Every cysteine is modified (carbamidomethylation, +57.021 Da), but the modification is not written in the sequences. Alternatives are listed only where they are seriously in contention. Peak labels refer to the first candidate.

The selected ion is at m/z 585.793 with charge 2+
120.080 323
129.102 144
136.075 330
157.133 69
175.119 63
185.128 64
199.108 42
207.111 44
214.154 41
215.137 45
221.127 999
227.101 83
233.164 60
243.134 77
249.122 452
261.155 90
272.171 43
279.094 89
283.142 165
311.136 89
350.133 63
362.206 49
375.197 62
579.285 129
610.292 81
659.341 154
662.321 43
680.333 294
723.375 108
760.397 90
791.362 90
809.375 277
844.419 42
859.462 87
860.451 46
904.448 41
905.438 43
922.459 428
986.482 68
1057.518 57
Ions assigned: 221.13 (a2), 249.12 (b2), 922.46 (y8), 120.08 (imm. F), 680.33 (y6), 809.38 (y7), 129.10 (y1-H2O), 579.29 (y5), 791.36 (y7-H2O), 261.16 (y2), 243.13 (int. LE), 375.20 (y3), 362.21 (b3), 215.14 (int. LE-CO), 905.44 (y8-NH3), 662.32 (y6-H2O), 904.45 (y8-H2O)
ID: TFLETGFNNK 99%
PTMs: none
Monoisotopic mass: 1169.5717 Da
Explained intensity: 64%
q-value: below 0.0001
From protein: Receptor-mediated endocytosis protein 6 (rme-6, Q9GYH7)
Location: 861-870

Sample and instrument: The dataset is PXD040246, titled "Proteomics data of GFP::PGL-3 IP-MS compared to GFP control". The sample was obtained from Caenorhabditis elegans. The sample: material: embryos; treatment: heat stress (26 °C); extract: GFP-Trap immunoprecipitation. The digest was prepared with trypsin. MS2 spectra: HCD, acquired on Orbitrap Exploris 480.